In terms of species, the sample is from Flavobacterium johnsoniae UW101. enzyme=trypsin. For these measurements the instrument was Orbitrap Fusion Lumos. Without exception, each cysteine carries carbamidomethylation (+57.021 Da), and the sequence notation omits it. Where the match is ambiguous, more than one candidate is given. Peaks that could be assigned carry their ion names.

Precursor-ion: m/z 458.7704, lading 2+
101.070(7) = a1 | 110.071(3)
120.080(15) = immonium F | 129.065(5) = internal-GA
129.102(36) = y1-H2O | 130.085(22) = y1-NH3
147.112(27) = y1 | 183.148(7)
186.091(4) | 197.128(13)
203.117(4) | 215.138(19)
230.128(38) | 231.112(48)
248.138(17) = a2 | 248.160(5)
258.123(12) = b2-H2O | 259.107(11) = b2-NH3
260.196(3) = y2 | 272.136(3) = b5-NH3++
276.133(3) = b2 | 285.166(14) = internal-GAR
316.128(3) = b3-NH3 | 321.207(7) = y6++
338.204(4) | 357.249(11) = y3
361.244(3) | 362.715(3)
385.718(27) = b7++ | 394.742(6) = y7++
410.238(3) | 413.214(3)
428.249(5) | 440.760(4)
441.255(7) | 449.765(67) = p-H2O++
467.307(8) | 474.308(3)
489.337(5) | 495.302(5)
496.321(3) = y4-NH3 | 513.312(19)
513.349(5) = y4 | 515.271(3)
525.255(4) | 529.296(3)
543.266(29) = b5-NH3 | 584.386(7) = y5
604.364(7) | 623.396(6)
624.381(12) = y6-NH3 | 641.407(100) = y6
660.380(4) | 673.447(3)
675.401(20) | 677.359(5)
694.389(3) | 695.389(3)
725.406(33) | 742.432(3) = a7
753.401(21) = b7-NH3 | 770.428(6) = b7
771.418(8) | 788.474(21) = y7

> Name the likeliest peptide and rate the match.
QFGARPLK, 99%

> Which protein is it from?
ATPase AAA-2 domain protein (Fjoh_2583, A5FGR7), residues 791 to 798.

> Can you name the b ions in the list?
b2 and b7.

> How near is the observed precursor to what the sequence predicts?
Calculated m/z: 458.7718; error: -3.0 ppm.